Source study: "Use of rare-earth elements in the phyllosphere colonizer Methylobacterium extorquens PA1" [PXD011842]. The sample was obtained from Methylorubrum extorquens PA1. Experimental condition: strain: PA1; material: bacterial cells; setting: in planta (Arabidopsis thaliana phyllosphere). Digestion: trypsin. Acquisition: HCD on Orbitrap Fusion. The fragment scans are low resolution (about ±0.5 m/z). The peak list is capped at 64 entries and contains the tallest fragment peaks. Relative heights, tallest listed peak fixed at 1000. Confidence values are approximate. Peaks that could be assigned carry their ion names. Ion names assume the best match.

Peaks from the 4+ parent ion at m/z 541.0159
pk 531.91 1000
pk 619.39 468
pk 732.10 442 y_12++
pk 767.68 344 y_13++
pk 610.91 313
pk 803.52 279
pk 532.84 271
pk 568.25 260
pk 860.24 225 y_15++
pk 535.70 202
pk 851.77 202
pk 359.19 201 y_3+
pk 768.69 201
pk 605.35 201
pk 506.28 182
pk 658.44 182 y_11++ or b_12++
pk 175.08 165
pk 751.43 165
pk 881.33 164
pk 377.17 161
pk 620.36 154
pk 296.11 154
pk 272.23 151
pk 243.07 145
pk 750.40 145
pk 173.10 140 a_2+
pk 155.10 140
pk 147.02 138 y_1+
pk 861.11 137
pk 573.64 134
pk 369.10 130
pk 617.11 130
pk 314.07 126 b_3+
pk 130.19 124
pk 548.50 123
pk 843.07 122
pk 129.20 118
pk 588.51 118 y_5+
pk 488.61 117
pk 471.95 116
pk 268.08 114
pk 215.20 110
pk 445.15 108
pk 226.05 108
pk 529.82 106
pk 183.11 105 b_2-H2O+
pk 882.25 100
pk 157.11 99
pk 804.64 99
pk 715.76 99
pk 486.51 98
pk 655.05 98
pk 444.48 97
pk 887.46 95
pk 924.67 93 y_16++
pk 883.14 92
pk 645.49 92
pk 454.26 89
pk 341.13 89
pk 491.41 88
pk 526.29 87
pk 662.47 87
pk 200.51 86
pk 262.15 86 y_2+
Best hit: EAIENAAFRESPEETKPDK
ID confidence: 99%
Theoretical neutral mass: 2160.0335 Da
Mass error: +0.5 ppm
Share of listed intensity explained: 21%
Protein's organism: Methylorubrum extorquens
Neutral mass: 2160.034 Da
Residues whose order the peaks leave open: E1-I3, N5-A6, F8-E14, T15-K16